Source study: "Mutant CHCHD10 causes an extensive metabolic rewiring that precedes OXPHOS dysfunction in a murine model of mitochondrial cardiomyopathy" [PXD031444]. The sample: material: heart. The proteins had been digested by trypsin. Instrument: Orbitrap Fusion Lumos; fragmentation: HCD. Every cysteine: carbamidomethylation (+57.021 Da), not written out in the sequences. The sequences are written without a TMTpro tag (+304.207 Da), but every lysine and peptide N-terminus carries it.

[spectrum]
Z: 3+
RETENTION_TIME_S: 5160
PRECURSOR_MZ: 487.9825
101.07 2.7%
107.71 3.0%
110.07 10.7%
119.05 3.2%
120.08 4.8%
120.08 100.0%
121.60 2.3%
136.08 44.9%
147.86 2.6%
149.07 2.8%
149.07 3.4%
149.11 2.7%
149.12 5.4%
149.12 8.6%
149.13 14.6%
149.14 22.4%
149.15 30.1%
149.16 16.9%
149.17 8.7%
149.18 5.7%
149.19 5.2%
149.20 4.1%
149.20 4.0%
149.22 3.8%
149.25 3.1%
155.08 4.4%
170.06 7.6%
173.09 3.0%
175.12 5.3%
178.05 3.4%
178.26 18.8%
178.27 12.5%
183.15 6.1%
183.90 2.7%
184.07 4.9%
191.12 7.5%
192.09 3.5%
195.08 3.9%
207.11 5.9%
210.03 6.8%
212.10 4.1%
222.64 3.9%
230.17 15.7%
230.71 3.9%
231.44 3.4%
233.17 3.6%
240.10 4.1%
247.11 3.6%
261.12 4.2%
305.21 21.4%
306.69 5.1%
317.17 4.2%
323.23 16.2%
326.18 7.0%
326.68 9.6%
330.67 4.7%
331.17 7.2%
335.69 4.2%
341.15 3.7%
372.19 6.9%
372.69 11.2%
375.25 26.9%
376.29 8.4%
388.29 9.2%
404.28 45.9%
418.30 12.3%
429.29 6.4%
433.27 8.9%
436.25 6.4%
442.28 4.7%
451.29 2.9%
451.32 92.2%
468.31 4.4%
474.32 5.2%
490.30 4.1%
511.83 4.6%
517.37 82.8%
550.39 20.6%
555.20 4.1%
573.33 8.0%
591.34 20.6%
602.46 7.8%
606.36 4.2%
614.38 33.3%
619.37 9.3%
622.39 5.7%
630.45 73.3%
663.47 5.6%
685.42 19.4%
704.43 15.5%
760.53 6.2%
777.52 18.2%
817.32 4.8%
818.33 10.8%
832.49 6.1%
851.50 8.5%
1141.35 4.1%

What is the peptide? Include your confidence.
VLIFAYK (prob. 99%)

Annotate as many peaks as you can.
Imm-F (120.08) | y1 (451.32) | b2 (517.37) | b3 (630.45) | b1 (404.28) | Imm-Y (136.08) | y2 (614.38) | whole tag (305.21) | y3 (685.42) | b4 (777.52) | a1 (376.29) | a3 (602.46) | y4 (832.49)

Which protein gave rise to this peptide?
Tripeptidyl-peptidase 2 (Tpp2, Q64514), residues 1194 to 1200.